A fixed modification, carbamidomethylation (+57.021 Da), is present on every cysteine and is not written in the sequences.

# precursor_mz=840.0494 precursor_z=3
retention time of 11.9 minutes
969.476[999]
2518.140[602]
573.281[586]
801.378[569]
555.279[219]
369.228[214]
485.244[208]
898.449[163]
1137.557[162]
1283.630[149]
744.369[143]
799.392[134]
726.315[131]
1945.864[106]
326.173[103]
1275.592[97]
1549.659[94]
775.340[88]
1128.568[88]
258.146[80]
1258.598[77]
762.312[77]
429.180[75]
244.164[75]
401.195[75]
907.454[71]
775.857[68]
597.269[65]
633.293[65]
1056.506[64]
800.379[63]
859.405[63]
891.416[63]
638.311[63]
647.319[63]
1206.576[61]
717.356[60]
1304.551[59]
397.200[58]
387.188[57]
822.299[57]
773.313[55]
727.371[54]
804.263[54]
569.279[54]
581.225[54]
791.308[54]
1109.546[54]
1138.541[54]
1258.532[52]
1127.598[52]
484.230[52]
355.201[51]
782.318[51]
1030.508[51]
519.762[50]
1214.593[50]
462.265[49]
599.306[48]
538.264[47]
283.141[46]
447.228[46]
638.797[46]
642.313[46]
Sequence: KEESVPEVASASS[+79.9663]PAPAPMAEEPK, high, 98%
Chemical formula: C104H169N26O42PS
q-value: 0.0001
Neutral mass: 2517.126 Da
Order not shown by the fragments: K1-E2, S4-V5, P6-E7, A11-S12, P14-A15, P16-A17, P18-M19, A20-E22, P23-K24
Peak assignments: 244.164 y2, 258.146 b2, 355.201 y3-H2O, 387.188 b3, 401.195 y7^2+, 429.180 PMAE internal, 485.244 b9^2+, 519.762 b10-H2O^2+, 555.279 b5-H2O, 569.279 y11^2+, 573.281 b5, 597.269 PAPMAE internal, 642.313 b13-H3PO4^2+, 647.319 y13-H3PO4^2+, 775.340 b15^2+, 799.392 b7, 801.378 y7, 898.449 b8, 969.476 b9, 1056.506 b10, 1109.546 b11-H2O, 1137.557 y11, 1206.576 y12-H3PO4, 1214.593 b12, 1283.630 b13-H3PO4, 1304.551 y12, 1549.659 b15, 1945.864 b19, 2518.140 p

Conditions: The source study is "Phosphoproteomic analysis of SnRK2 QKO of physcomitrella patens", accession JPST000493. Conditions of this sample: organism: Physcomitrella patens. The digest was prepared with trypsin. Instrument used: TripleTOF 5600.